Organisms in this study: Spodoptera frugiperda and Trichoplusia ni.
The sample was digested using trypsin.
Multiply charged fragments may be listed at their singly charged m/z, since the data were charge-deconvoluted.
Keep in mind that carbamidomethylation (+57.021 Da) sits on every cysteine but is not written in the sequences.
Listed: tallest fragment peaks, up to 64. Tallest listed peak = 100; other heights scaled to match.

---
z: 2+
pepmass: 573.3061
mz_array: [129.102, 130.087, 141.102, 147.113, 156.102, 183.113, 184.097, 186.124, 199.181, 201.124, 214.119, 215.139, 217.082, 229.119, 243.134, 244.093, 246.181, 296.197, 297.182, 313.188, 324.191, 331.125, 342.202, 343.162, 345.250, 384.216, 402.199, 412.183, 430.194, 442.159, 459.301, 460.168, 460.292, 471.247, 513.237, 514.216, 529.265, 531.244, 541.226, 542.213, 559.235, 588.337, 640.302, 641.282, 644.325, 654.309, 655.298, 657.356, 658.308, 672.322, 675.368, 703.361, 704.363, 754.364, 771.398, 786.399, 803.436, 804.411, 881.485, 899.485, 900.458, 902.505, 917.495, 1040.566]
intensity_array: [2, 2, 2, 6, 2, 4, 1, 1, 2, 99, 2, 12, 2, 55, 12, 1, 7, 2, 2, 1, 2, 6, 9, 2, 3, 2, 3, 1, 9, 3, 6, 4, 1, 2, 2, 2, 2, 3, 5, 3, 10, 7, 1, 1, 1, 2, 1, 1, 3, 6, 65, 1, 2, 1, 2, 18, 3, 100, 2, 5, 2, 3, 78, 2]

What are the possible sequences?
1) DLLESENVVK [confident, 99%]

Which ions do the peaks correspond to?
y1-18: 129.102
y1-17: 130.087
y1: 147.113
internal NV-28: 186.124
a2: 201.124
internal NV: 214.119
internal LE-28: 215.139
internal ES: 217.082
b2: 229.119
internal LE: 243.134
internal EN: 244.093
y2: 246.181
internal NVV: 313.188
b3-18: 324.191
internal SEN: 331.125
b3: 342.202
internal ENV: 343.162
y3: 345.250
internal SENV: 430.194
internal ESEN: 460.168
b4: 471.247
y5: 588.337
y6-18: 657.356
y6: 675.368
y7-18: 786.399
y7: 804.411
y8-18: 899.485
y8: 917.495

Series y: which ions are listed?
y1, y2, y3, y5, y6, y7 and y8.

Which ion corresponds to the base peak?
The ion y7 accounts for m/z 804.411: the last 7 residues (ESENVVK), charge 1+.